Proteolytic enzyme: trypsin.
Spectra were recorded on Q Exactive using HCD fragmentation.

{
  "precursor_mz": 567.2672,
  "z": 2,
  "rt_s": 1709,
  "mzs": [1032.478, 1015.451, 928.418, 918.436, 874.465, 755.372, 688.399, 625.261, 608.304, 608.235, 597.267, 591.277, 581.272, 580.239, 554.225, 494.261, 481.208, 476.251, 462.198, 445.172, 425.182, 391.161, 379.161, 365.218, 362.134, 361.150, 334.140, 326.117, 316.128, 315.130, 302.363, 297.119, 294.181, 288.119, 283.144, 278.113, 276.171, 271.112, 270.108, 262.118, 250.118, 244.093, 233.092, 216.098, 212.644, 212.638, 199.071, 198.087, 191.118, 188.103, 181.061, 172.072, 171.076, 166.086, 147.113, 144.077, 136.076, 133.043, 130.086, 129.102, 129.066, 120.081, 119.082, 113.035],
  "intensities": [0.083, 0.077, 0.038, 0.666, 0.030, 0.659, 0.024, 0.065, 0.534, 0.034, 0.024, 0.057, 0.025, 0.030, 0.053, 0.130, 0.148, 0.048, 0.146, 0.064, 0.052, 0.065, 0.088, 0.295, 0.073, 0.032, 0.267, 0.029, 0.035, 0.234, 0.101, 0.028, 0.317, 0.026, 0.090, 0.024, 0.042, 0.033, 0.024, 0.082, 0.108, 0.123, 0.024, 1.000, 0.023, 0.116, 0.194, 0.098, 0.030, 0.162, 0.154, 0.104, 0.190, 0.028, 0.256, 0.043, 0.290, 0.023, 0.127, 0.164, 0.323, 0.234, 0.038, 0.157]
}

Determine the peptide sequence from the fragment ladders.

Neutral precursor mass: 1132.520 Da, from m/z 567.2672 at charge 2+.

The y series is read from the C-terminus and starts from water plus a proton (19.018):
y1 147.113: +128.095 = K
y2 294.181: +147.068 = F
y3 365.218: +71.037 = A
y4 494.261: +129.043 = E
y5 608.304: +114.043 = N
y6 755.372: +147.068 = F
y7 918.436: +163.064 = Y
y8 1032.478: +114.042 = N
From the final y ion to the full peptide (MH+): 101.05 = T

Start at 1.007 (a proton) and follow the b series from the N-terminus:
b2 216.098: +215.091 = a gap, perhaps N + T, or Q + S
b3 379.161: +163.063 = Y

The matched peptide reads TNYFNEAFK and has a calculated mass of 1132.519 Da.

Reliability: near certain
Interpreted peaks: 120.081 [immonium F], 129.102 [y1-H2O], 130.086 [y1-NH3], 136.076 [immonium Y], 147.113 [y1], 188.103 [a2], 198.087 [b2-H2O], 199.071 [b2-NH3], 216.098 [b2], 244.093 [int(NE)], 250.118 [int(NY-CO)], 262.118 [int(FN)], 276.171 [y2-H2O], 278.113 [int(NY)], 294.181 [y2], 297.119 [int(NEA-H2O)], 315.130 [int(NEA)], 361.150 [b3-H2O], 362.134 [b3-NH3], 365.218 [y3], 379.161 [b3], 391.161 [int(FNE)], 425.182 [int(NYF)], 462.198 [int(FNEA)], 476.251 [y4-H2O], 494.261 [y4], 554.225 [int(YFNE)], 591.277 [y5-NH3], 608.304 [y5], 755.372 [y6], 918.436 [y7], 1015.451 [y8-NH3], 1032.478 [y8]